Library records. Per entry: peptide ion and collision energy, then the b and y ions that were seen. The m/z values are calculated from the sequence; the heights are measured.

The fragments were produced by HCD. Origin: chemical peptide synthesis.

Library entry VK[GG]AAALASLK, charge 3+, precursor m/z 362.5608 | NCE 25
147.113,0.20 "y1+"
207.129,0.02 "b3++"
209.637,0.04 "y4++"
242.648,0.02 "b4++"
260.197,0.15 "y2+"
266.179,0.07 "y5++"
278.166,0.02 "b5++"
301.697,0.01 "y6++"
342.214,0.04 "b2+"
347.229,0.39 "y3+"
413.251,0.06 "b3+"
418.266,1.00 "y4+"
484.288,0.14 "b4+"
493.803,0.04 "y9++"
531.350,0.32 "y5+"
555.325,0.74 "b5+"
602.387,0.28 "y6+"
668.409,0.14 "b6+"
673.424,0.06 "y7+"
739.446,0.01 "b7+"
744.461,0.08 "y8+"

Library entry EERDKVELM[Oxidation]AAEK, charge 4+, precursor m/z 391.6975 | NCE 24
147.113,0.27 "y1+"
209.618,0.02 "y4++"
276.155,0.21 "y2+"
283.136,0.02 "y5++"
347.193,0.43 "y3+"
379.196,0.07 "b6++"
382.854,0.05 "b9+++"
418.230,1.00 "y4+"
443.717,0.14 "b7++"
500.259,0.78 "b8++"
530.221,0.04 "b4+"
565.265,0.11 "y5+"
573.777,0.10 "b9++"
609.295,0.10 "b10++"
658.315,0.03 "b5+"

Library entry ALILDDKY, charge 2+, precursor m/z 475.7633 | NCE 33
182.081,0.19 "y1+"
185.128,0.93 "b2+"
298.213,0.22 "b3+"
310.176,0.53 "y2+"
383.703,0.05 "y6++"
425.203,0.52 "y3+"
540.230,0.74 "y4+"
653.314,1.00 "y5+"
766.398,0.64 "y6+"
879.482,0.05 "y7+"

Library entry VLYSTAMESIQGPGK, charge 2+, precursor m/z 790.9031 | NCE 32
147.113,0.10 "y1+"
204.134,0.06 "y2+"
213.160,1.00 "b2+"
301.187,0.38 "y3+"
358.208,0.96 "y4+"
376.223,0.15 "b3+"
463.255,0.04 "b4+"
473.737,0.02 "y9++"
486.267,0.39 "y5+"
559.779,0.02 "y11++"
564.303,0.01 "b5+"
599.351,0.20 "y6+"
635.340,0.04 "b6+"
686.383,0.46 "y7+"
766.380,0.01 "b7+"
815.426,0.49 "y8+"
895.423,0.02 "b8+"
946.466,0.70 "y9+"
1017.503,0.57 "y10+"
1118.551,0.40 "y11+"
1205.583,0.54 "y12+"
1368.646,0.39 "y13+"

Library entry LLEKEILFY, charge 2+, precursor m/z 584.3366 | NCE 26
182.081,0.68 "y1+"
227.175,0.18 "b2+"
329.150,0.64 "y2+"
356.218,0.04 "b3+"
420.265,0.06 "b7++"
442.234,0.03 "y3+"
484.313,0.06 "b4+"
493.800,0.08 "b8++"
527.795,0.01 "y8++"
613.356,0.11 "b5+"
726.440,0.29 "b6+"
812.455,0.05 "y6+"
839.524,1.00 "b7+"
941.498,0.38 "y7+"
986.592,0.68 "b8+"
1054.582,0.06 "y8+"

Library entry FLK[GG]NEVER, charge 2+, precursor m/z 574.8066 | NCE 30
175.119,0.14 "y1+"
261.160,0.17 "b2+"
304.162,0.12 "y2+"
403.230,0.13 "y3+"
444.730,0.42 "y6++"
501.272,0.38 "y7++"
503.298,0.27 "b3+"
532.273,0.14 "y4+"
617.341,0.02 "b4+"
646.315,0.80 "y5+"
746.383,0.02 "b5+"
845.452,0.02 "b6+"
888.453,1.00 "y6+"
974.494,0.02 "b7+"
1001.537,0.11 "y7+"

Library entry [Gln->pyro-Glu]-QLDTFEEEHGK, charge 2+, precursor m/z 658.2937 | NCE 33
147.113,0.08 "y1+"
204.134,0.57 "y2+"
225.123,0.65 "b2+"
340.150,0.58 "b3+"
341.193,0.90 "y3+"
364.664,0.01 "y6++"
438.198,0.30 "y7++"
441.198,0.99 "b4+"
470.236,0.35 "y4+"
488.722,0.25 "y8++"
546.236,0.13 "y9++"
588.266,0.06 "b5+"
599.278,0.58 "y5+"
717.309,0.03 "b6+"
728.321,1.00 "y6+"
875.389,0.69 "y7+"
976.437,0.15 "y8+"
1091.464,0.08 "y9+"
1112.453,0.02 "b9+"
1169.475,0.01 "b10+"